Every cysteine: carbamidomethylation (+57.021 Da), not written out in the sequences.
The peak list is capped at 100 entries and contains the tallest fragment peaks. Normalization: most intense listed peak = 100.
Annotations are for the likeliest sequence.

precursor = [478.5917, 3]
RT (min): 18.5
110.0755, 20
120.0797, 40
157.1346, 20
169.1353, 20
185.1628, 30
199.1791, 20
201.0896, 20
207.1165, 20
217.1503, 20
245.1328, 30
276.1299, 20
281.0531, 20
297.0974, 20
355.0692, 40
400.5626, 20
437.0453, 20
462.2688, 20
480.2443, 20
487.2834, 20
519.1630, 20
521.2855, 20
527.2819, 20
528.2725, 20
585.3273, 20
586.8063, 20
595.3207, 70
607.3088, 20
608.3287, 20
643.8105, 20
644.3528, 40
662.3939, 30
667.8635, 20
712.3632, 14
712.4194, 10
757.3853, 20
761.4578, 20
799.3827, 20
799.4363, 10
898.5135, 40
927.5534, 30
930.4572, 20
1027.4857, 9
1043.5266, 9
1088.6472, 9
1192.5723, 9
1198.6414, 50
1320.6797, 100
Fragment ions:
462.2688: y_4
662.3939: y_6 +TV
761.4578: y_7 +V
898.5135: y_8 +H
595.3207: y_10 2+ +YQ
1320.6797: y_11 +M
245.1328: b_2 +IM
1043.5266: b_9
586.8063: y_10-NH3 2+
120.0797: F immonium
Shortlist: {"IMYQHVTVAPFK": "99%"}
Elemental formula: C68H104N16O16S
Theoretical neutral mass: 1432.7537 Da
Mass error: -0.3 ppm
Matched intensity: 33%
Bond coverage: 7 of 11
Observed mass: 1432.753 Da
Order not fixed by the main ion series: Y3-Q4, T7-V8, P10-K12

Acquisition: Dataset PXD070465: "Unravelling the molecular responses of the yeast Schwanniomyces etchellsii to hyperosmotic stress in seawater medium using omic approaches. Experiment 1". Protease used: trypsin. Acquisition was done on TripleTOF 6600+.